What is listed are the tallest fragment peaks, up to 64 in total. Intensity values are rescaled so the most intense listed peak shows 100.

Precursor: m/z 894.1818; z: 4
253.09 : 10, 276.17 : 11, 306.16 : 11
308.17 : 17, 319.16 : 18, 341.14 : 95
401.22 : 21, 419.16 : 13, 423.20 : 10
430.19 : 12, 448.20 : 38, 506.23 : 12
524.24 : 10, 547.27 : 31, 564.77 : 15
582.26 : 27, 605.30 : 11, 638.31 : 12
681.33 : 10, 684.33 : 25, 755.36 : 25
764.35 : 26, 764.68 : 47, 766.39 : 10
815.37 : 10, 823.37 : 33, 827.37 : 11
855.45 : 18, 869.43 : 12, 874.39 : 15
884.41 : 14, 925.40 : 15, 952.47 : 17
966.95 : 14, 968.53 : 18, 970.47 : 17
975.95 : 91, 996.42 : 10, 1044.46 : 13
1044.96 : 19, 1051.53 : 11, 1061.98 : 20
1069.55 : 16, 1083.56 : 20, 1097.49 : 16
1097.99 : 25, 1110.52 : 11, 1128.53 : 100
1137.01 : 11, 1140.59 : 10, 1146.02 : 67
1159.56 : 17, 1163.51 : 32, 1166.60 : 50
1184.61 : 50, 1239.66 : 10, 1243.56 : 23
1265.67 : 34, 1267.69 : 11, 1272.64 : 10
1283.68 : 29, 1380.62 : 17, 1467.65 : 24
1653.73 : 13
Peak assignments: 319.16 (y3 +DGK), 448.20 (y4 +E), 547.27 (y5 +V), 684.33 (y6 +H), 755.36 (y7 +A), 884.41 (y8 +E), 1128.53 (y10 +PF), 564.77 (y10++), 1243.56 (y11 +D), 1380.62 (y12 +H), 1467.65 (y13 +S), 1653.73 (y14 +W), 827.37 (y14++), 975.95 (y17++ +PSL), 1061.98 (y19++ +GD), 1097.49 (y20++ +A), 1146.02 (y21++ +P), 764.35 (y21+++), 401.22 (b3 +TLW), 855.45 (b7), 968.53 (b8 +L), 1083.56 (b9 +D), 1184.61 (b10 +T), 1283.68 (b11 +V), 430.19 (y4-H2O), 1110.52 (y10-H2O), 966.95 (y17-H2O++), 1137.01 (y21-H2O++), 1166.60 (b10-H2O), 1265.67 (b11-H2O), 253.09 (int HD), 308.17 (int IGH), 341.14 (int PAGD), 423.20 (int GHLD), 582.26 (int PFEAH), 681.33 (int PFEAHV), 764.68 (y21+++ 13C), 1097.99 (y20++ 13C)
Best candidate: TLWFIGHLDTVPAGDPSLWSHDPFEAHVEDGK
Assignment confidence: confident, 99%
PTMs: none | Molecular formula: C165H233N41O49 | Theoretical neutral mass: 3572.7001 Da | Share of listed intensity explained: 75% | Bonds covered: 20 of 31 | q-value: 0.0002 | Protein's organism: Coprothermobacter proteolyticus | Neutral mass: 3572.698 Da

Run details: Sample conditions: organism: SEM1b microbial consortium (Ruminiclostridium thermocellum, Coprothermobacter proteolyticus, Methanothermobacter thermautotrophicus and others); material: cells from culture; medium: spruce cellulose medium; time: 18 h. The protein sample was treated with trypsin for digestion. The mass spectrometer used was Q Exactive, with HCD as the fragmentation method.